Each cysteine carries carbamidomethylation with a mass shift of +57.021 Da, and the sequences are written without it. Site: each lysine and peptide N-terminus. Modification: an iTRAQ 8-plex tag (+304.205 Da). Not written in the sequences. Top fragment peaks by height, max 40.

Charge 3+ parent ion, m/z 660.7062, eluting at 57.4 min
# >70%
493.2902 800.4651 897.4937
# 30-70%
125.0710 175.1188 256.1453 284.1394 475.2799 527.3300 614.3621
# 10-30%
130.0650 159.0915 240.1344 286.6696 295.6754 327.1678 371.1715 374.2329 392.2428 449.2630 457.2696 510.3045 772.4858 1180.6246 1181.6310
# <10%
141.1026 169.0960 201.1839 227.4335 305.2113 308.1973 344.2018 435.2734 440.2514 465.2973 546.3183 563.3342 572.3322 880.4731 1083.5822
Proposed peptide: STPPLPWPWSPAALR (prob. 99%)
Modifications: only the fixed ones
Chemical formula: C88[13C]7H142N23[15N]O22
Matched intensity: 69%
Backbone bonds with an ion: 8 of 14
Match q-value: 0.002
Neutral mass: 1979.097 Da
Order taken from the database: P3-L5, P8-W9, P11-L14
Marked peaks: 175.1188 is y1; 527.3300 is y5; 614.3621 is y6; 897.4937 is y8; 1083.5822 is y9; 1180.6246 is y10; 392.2428 is b1; 493.2902 is b2; 510.3045 is y5-NH3; 880.4731 is y8-NH3; 475.2799 is b2-H2O; 572.3322 is b3-H2O; 465.2973 is a2; 141.1026 is int PA-CO; 169.0960 is int PA; 240.1344 is int PAA; 256.1453 is int PW-CO; 284.1394 is int PW; 308.1973 is int PPL; 327.1678 is int SPAA; 371.1715 is int PWS; 159.0915 is immonium W; 305.2113 is cleaved tag; 1181.6310 is y10 isotope

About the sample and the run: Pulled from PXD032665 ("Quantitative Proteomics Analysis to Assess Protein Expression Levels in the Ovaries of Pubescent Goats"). The biological material was derived from Capra hircus. Sample details: strain: Anhui white goat; material: ovary; itraq mix: prepubertal and pubertal ovaries. The peptides come from proteins digested with trypsin. Measured on Q Exactive HF.